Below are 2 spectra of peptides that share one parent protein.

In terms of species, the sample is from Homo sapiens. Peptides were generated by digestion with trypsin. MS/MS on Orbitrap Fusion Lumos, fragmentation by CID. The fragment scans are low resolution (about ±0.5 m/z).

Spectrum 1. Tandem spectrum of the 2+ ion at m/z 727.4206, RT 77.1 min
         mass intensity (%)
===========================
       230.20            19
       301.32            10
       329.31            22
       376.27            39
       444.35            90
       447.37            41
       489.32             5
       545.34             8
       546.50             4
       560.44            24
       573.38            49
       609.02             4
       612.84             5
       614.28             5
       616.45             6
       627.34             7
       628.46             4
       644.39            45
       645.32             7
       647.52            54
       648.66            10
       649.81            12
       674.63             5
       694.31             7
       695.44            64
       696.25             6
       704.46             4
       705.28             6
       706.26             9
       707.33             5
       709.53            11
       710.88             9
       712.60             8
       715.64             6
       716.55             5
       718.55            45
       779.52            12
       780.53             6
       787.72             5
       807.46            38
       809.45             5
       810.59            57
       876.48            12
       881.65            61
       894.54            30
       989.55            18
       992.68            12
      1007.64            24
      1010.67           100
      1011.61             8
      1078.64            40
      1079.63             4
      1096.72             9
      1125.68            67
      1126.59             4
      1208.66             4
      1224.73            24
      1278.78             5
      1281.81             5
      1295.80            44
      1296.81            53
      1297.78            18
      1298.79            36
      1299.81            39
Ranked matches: {"(+229.16)-VDEAYSLAK(+229.16)": "99%"}
Matched peaks:
301.32	a(1)
329.31	b(1)
376.27	y(1)
444.35	b(2)
447.37	y(2)
545.34	a(3)
560.44	y(3)
573.38	b(3)
616.45	a(4)
644.39	b(4)
645.32	b(4) isotope
647.52	y(4)
648.66	y(4) isotope
718.55	prec-H2O++
779.52	a(5)
807.46	b(5)
810.59	y(5)
876.48	b(6)-H2O
881.65	y(6)
894.54	b(6)
989.55	b(7)-H2O
992.68	y(7)-H2O
1007.64	b(7)
1010.67	y(7)
1011.61	y(7) isotope
1078.64	b(8)
1079.63	b(8) isotope
1125.68	y(8)
1126.59	y(8) isotope

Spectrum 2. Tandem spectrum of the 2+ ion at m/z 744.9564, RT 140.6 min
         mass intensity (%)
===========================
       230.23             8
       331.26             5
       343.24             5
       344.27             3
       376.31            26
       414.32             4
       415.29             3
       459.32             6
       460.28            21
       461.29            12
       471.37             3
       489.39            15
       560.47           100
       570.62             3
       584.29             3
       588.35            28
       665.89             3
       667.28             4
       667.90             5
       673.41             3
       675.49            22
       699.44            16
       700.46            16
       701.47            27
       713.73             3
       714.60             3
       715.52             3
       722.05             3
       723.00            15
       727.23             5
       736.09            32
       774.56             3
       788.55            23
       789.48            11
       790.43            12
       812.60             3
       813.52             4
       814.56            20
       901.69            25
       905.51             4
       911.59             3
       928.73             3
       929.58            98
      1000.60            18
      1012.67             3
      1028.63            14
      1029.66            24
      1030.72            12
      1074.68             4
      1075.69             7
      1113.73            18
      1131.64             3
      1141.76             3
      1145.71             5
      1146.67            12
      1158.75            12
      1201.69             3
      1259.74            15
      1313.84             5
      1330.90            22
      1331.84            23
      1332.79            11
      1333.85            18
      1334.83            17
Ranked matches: {"(+229.16)-TQEILDALK(+229.16)": "99%"}
Matched peaks:
331.26	b(1)
376.31	y(1)
459.32	b(2)
471.37	y(2)-H2O
489.39	y(2)
560.47	y(3)
588.35	b(3)
673.41	a(4)
675.49	y(4)
701.47	b(4)
736.09	prec-H2O++
788.55	y(5)
789.48	y(5) isotope
814.56	b(5)
901.69	y(6)
911.59	b(6)-H2O
929.58	b(6)
1000.60	b(7)
1012.67	y(7)-H2O
1030.72	y(7)
1113.73	b(8)
1141.76	y(8)-NH3
1158.75	y(8)

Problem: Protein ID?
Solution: Rotatin (RTTN, Q86VV8).